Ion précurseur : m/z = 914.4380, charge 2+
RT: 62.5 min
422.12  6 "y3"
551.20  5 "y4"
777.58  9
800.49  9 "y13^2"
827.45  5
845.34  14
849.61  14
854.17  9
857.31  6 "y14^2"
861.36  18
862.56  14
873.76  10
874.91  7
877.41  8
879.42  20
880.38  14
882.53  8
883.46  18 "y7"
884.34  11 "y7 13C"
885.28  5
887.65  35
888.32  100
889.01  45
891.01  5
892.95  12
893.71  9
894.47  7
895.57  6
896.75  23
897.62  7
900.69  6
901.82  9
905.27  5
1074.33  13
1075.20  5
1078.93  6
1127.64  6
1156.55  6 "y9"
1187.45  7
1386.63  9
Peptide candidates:
- [Carbamidomethyl]-GNTLTQC[Carbamidomethyl]LGFQEFQK: tentative

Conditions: Proteolytic enzyme: trypsin. Fragmentation by CID. MS2 resolution: low (0.5 m/z tolerance).